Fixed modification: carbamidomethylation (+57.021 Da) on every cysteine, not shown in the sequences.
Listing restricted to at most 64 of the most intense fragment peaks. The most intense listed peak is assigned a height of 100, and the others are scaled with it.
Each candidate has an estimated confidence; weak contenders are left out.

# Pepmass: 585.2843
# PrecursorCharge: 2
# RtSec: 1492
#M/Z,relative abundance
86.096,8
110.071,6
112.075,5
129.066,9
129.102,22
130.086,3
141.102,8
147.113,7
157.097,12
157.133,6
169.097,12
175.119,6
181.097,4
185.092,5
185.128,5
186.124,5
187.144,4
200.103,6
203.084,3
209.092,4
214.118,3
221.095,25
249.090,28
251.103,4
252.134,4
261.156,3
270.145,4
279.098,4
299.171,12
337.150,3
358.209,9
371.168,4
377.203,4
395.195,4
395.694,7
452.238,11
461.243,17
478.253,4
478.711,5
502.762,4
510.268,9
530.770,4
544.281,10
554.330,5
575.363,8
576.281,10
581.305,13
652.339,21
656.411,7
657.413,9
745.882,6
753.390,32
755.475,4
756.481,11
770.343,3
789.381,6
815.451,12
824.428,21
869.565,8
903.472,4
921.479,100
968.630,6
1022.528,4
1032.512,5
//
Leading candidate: M[Oxidation]TPATAATSFR (confident)
Elemental formula: C49H80N14O17S
Error: -0.5 ppm
Bonds covered: 8 of 10
Stretches of unproven order: T8-F10
Fragment annotation:
m/z 141.102: internal PA-CO
m/z 169.097: internal PA
m/z 175.119: y1
m/z 185.092: b2-CH4SO
m/z 221.095: a2
m/z 249.090: b2
m/z 252.134: internal TPA-H2O
m/z 270.145: internal TPA
m/z 377.203: y7²⁺
m/z 452.238: y9-H2O²⁺
m/z 461.243: y9²⁺
m/z 502.762: y10-H2O²⁺
m/z 510.268: y4
m/z 576.281: p-H2O²⁺
m/z 581.305: y5
m/z 652.339: y6
m/z 753.390: y7
m/z 824.428: y8
m/z 903.472: y9-H2O
m/z 921.479: y9
m/z 1022.528: y10
Further peaks fit a co-eluting peptide: QAVIVGLKPNK (2+, m/z 583.87): y1 147.113, b2 200.103, y2 261.156, b3 299.171, y3 358.209, y6 656.411, y7 755.475

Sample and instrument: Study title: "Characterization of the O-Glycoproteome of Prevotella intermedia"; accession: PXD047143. Sample: Prevotella intermedia ATCC 25611 = DSM 20706. Cells lysed and fractionated; SDS-PAGE into 12 gel segments, in-gel trypsin digestion; Dionex UHPLC with Orbitrap Fusion Lumos, FAIMS, HCD/CID/ETD/EThcD. Conditions of this sample: strain: ATCC 25611. The proteins were cleaved with trypsin. Instrument used: Orbitrap Fusion Lumos.